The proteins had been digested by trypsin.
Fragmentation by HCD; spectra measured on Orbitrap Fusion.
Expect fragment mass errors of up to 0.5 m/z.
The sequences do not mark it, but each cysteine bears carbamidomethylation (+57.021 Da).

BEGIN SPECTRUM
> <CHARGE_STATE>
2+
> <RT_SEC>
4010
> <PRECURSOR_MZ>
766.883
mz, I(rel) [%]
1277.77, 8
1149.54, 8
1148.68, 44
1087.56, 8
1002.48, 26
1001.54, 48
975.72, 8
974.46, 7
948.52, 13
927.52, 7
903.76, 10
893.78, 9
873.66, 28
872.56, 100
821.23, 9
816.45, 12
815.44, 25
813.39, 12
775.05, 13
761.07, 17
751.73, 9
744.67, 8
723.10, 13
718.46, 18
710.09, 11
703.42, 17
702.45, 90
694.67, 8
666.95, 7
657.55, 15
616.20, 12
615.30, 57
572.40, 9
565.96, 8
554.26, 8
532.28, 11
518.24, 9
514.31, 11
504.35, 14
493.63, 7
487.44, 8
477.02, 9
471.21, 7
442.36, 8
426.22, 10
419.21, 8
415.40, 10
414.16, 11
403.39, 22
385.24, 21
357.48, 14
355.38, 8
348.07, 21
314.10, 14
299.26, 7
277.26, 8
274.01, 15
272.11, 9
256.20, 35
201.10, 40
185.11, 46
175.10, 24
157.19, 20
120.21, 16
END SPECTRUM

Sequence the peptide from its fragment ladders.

For precursor m/z 766.883 and charge 2+: neutral mass 1531.751 Da.

y series, C-terminal end first, starting from the mass of water plus a proton (19.018):
y1 175.10: +156.08 = R
y2 274.01: +98.91 = V
y3 403.39: +129.38 = E
y4 518.24: +114.85 = D
y5 615.30: +97.06 = P
y6 702.45: +87.15 = S
y7 815.44: +112.99 = L/I
y8 872.56: +57.12 = G
y9 1001.54: +128.98 = E
y10 1148.68: +147.14 = F
y11 1277.77: +129.09 = E
From the final y ion to the full peptide (MH+): 254.99 = a gap consistent with R + V

b series (read from the N-terminus; start 1.007, a proton):
b2 185.11: +184.10 = a gap consistent with A + L/I, or P + S
b3 256.20: +71.09 = A
b4 385.24: +129.04 = E
b5 532.28: +147.04 = F
b? 718.46: +186.18 = a gap consistent with W, or A + D, or E + G, or S + V

From these steps alone: {184.10}AEFEGLSPDEVR. Read L as L or I.

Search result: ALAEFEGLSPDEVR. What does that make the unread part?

Gap 184.10 -> AL (184.121)
The peptide's calculated mass is 1531.752 Da.

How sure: 0.99
Assignments:
872.56: y8
702.45: y6
615.30: y5
1001.54: y9
185.11: b2
1148.68: y10
256.20: b3
873.66: y8 iso1
1002.48: y9 iso1
815.44: y7
175.10: y1
403.39: y3
385.24: b4
157.19: a2 or y1-H2O
718.46: b7
703.42: y6 iso1
120.21: immonium F
274.01: y2
504.35: a5
616.20: y5 iso1
816.45: y7 iso1
813.39: b8-H2O
532.28: b5
514.31: b5-H2O
518.24: y4
1149.54: y10 iso1
1277.77: y11